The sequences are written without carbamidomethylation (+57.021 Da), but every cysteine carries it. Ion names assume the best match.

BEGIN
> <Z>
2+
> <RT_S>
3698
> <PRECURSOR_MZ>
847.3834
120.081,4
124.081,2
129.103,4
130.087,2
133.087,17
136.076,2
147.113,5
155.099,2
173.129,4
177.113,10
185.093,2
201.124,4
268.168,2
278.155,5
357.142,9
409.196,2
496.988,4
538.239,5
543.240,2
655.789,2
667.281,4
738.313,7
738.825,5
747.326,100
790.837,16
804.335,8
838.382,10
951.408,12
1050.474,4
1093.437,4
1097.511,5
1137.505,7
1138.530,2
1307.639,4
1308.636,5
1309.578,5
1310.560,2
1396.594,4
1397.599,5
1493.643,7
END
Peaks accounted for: {"y1": 147.113, "y2": 278.155, "y3": 409.196, "y4": 538.239, "y5": 667.281, "y6": 804.335, "y7": 951.408, "y8": 1050.474, "y9": 1137.505, "y12": 1396.594, "y13": 1493.643, "y13^2": 747.326, "y14^2": 790.837, "b2": 201.124, "y1-H2O": 129.103, "y1-NH3": 130.087, "y13-H2O^2": 738.313, "b11-H2O": 1138.530, "a2": 173.129, "precursor-H2O^2": 838.382, "SP internal": 185.093, "PSGD internal": 357.142, "PSGDSV internal": 543.240, "immonium F": 120.081, "y12 M+1": 1397.599}
Best match: LSPSGDSVFHEEMMK, confident, 99%
PTMs: none | Calculated mass: 1692.7487 Da | Mass error: +2.1 ppm | Explained intensity: 76% | Species: Homo sapiens | Precursor neutral mass: 1692.752 Da | Residues whose order the peaks leave open: S4-D6

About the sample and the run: Derived from Homo sapiens. Peptides were produced with trypsin as the protease. MS2 fragmentation method: HCD.